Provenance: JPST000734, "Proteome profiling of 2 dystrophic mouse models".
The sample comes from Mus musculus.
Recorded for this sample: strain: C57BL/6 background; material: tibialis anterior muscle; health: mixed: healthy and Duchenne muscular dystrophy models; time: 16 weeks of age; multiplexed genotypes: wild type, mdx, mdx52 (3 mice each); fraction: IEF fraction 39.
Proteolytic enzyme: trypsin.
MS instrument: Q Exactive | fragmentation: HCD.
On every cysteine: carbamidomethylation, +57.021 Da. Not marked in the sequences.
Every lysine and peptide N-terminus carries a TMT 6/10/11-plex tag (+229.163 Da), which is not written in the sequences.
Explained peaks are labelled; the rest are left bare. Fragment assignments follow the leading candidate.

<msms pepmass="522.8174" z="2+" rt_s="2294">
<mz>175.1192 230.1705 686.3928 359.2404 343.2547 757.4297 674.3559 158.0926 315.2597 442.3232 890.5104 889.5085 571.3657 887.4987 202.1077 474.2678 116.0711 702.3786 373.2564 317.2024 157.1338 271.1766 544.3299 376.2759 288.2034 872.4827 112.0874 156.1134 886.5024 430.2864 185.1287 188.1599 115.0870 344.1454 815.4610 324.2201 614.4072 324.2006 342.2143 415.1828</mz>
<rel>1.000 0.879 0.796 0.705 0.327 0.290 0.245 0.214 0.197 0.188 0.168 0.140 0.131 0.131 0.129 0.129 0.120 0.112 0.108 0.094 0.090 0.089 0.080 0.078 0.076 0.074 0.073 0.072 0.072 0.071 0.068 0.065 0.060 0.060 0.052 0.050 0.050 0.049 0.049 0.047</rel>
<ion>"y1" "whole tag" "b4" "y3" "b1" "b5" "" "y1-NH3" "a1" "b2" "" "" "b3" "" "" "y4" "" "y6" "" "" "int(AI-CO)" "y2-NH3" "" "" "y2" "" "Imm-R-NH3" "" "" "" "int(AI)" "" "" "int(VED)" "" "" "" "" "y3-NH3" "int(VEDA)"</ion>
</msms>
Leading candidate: IVEDAIR
Est. probability: 99%
Theoretical neutral mass: 1043.6178 Da | Matched intensity: 74% | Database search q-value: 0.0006 | Protein's organism: Mus musculus | Measured neutral mass: 1043.620 Da